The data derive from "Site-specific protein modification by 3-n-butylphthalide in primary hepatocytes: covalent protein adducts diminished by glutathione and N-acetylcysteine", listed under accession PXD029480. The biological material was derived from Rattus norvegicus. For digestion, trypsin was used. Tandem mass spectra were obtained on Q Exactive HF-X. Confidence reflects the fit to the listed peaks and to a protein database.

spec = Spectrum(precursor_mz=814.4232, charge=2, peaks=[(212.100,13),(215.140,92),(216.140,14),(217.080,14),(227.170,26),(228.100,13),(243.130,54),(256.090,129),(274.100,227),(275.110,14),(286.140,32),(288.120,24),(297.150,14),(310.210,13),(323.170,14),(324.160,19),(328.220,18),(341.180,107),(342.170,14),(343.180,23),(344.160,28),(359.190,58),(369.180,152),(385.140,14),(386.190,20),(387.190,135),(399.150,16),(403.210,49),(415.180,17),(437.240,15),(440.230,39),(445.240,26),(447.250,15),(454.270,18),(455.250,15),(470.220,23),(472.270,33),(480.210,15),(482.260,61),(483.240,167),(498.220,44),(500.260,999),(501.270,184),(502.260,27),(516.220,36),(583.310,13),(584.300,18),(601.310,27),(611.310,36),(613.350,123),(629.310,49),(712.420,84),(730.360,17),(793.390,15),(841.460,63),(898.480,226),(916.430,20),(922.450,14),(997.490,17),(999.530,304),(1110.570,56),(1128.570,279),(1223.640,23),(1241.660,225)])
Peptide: GDTILETGEVIPPMR
Posterior probability: 99%
Mods: none; Elemental formula: C70H118N18O24S; Matched intensity: 79%; Backbone bonds with an ion: 9 of 14; Taxon: Rattus norvegicus; Termini: one end was not made by the enzyme; Order taken from the database: G1-T3, L5-E6, P13-R15
Marked peaks: y3 = 403.210, y4 = 500.260, y5 = 613.350, y6 = 712.420, y7 = 841.460, y8 = 898.480, y9 = 999.530, y11 = 1241.660, b3 = 274.100, b4 = 387.190, b6 = 629.310, b7 = 730.360, b9 = 916.430, b11 = 1128.570, y3-17 = 386.190, y4-17 = 483.240, y11-18 = 1223.640, b3-18 = 256.090, b4-18 = 369.180, b5-18 = 482.260, b6-18 = 611.310, b10-18 = 997.490, b11-18 = 1110.570, a4 = 359.190, internal-TI = 215.140, internal-DT = 217.080, internal-GEV = 286.140, internal-ETG = 288.120, internal-VIP = 310.210, internal-TIL = 328.220